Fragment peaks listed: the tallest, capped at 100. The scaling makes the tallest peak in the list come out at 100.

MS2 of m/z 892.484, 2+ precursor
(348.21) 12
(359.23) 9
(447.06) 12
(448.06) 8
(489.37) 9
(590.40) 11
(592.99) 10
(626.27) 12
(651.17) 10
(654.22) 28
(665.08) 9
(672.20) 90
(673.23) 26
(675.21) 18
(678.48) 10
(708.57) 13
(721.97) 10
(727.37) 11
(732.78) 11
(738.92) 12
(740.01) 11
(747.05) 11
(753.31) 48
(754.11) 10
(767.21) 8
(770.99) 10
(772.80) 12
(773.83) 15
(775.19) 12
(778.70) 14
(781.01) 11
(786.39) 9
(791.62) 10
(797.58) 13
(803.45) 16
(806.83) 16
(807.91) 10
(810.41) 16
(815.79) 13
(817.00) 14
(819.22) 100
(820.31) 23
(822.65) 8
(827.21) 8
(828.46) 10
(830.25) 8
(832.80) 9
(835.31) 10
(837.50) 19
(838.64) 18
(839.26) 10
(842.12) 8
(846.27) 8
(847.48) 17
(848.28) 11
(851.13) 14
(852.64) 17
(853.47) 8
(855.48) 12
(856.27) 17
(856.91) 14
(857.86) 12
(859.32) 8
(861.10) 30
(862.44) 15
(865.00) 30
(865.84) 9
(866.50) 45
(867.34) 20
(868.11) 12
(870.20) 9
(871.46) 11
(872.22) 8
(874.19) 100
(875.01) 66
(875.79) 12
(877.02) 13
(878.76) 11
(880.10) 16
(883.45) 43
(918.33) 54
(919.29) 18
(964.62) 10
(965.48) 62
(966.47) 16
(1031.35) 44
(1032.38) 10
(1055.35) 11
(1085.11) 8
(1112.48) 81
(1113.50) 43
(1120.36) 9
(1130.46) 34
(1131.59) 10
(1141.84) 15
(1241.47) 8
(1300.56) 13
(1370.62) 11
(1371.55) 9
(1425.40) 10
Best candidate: VAAELGIVLVM(+15.99)PDTSPR
Assignment confidence: 0.99
Lower-ranked matches: none close
Molecular formula: C78H134N20O25S
Bonds covered: 6 of 16
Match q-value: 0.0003
Protein match: S-formylglutathione hydrolase YeiG (yeiG, Q8X635)
Position in protein: 68-84
Precursor neutral mass: 1782.953 Da
Fragment assignments: 819.22 is y7+, 672.20 is y6+, 1112.48 is b11+, 965.48 is b10+, 918.33 is y8+, 753.31 is b8+, 866.50 is b9+, 1031.35 is y9+, 883.45 is parent-H2O++, 1113.50 is b11+ isotope, 1130.46 is y10+, 654.22 is b7+, 673.23 is y6+ isotope, 820.31 is y7+ isotope, 867.34 is b9+ isotope, 919.29 is y8+ isotope, 966.47 is b10+ isotope, 1300.56 is y12+, 626.27 is a7+, 754.11 is b8+ isotope, 1131.59 is y10+ isotope, 1032.38 is y9+ isotope

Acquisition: Taxonomy: Escherichia coli. The protease here was trypsin. The method of fragmentation was CID. MS2 resolution: low (0.5 m/z tolerance).